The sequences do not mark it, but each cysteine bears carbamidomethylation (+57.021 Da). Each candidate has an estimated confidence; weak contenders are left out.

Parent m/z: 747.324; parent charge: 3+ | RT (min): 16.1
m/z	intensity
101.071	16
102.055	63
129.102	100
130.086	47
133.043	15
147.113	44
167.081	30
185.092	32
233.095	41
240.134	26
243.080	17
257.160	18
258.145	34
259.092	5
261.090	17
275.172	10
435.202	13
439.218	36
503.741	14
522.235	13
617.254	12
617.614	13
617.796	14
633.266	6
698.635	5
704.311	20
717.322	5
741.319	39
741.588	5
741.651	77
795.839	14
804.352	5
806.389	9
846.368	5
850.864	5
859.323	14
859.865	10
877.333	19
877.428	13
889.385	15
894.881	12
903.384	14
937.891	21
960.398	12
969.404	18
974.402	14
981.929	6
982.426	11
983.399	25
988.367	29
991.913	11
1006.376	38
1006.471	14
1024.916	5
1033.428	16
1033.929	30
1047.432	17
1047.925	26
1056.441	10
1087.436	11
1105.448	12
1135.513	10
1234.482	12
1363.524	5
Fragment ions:
m/z 147.11: y1
m/z 275.17: y2
m/z 435.20: y3
m/z 522.24: y4
m/z 806.39: y6
m/z 877.43: y7
m/z 439.22: y7^2
m/z 1006.47: y8
m/z 503.74: y8^2
m/z 1135.51: y9
m/z 617.80: y10^2
m/z 804.35: y13^2
m/z 617.61: y15^3
m/z 704.31: y17^3
m/z 261.09: b2
m/z 633.27: b5
m/z 877.33: b7
m/z 1006.38: b8
m/z 1105.45: b9
m/z 1234.48: b10
m/z 1363.52: b11
m/z 795.84: b13^2
m/z 859.87: b14^2
m/z 903.38: b15^2
m/z 983.40: b16^2
m/z 1047.43: b17^2
m/z 129.10: y1-18
m/z 130.09: y1-17
m/z 257.16: y2-18
m/z 258.15: y2-17
m/z 981.93: y16-17^2
m/z 243.08: b2-18
m/z 859.32: b7-18
m/z 988.37: b8-18
m/z 1087.44: b9-18
m/z 850.86: b14-18^2
m/z 974.40: b16-18^2
m/z 102.06: a1
m/z 233.10: a2
m/z 741.32: precursor-18^3
m/z 741.65: precursor-17^3
m/z 259.09: int. EE
m/z 101.07: Q immonium
m/z 133.04: C(cam) immonium
m/z 982.43: y16-17^2 isotope
m/z 1047.93: b17^2 isotope
What it could be:
1. EMESRDEEVEEARQSCQK (prob. 0.99)
Mods: only the fixed ones
Formula: C86H142N28O38S2
Taxon: Mus musculus
Measured neutral mass: 2238.950 Da

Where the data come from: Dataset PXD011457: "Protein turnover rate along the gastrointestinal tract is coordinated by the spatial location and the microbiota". The material is from Mus musculus. Sample details: fraction: SAX fraction pH 3. The protein sample was treated with trypsin for digestion. The experiment used HCD for fragmentation.